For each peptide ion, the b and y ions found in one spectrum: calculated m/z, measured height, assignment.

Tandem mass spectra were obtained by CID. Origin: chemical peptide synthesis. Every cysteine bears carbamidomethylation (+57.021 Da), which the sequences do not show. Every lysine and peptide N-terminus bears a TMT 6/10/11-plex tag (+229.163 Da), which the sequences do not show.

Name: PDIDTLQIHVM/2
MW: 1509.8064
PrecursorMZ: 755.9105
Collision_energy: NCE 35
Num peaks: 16
386.186 6 y3
442.250 8 b2
499.270 2 y4
555.334 2 b3
592.803 1 y10^2
627.328 2 y5
631.851 100 b9^2
670.361 11 b4
681.385 61 b10^2
740.412 2 y6
771.409 5 b5
841.460 4 y7
884.493 4 b6
1012.551 22 b7
1069.571 3 y9
1125.635 41 b8

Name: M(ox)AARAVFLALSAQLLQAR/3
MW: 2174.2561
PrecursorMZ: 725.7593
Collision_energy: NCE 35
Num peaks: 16
487.299 50 y4
553.323 25 b8^2
588.842 50 b9^2
600.383 50 y5
645.384 75 b10^2
688.900 75 b11^2
715.430 25 y13^2
746.418 25 b5
788.448 50 b13^2
799.478 50 y7
845.486 75 b6
886.510 100 y8
900.036 50 y17^2
901.532 50 b15^2
999.595 50 y9
1001.079 75 b17^2

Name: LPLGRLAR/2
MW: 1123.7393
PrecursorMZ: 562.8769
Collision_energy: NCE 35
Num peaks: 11
175.119 8 y1
343.254 83 b1
359.240 8 y3
383.760 8 b5^2
391.753 21 y7^2
440.307 4 b2
475.821 12 b7^2
553.391 83 b3
766.514 25 b5
782.500 100 y7
950.635 29 b7

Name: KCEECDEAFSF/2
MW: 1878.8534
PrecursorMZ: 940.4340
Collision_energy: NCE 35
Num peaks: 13
583.291 3 b5^2
587.428 5 b1
640.804 84 b6^2
705.326 44 b7^2
740.844 100 b8^2
814.378 52 b9^2
857.894 40 b10^2
876.501 5 b3
1005.544 4 b4
1165.575 1 b5
1280.602 4 b6
1409.644 3 b7
1480.681 4 b8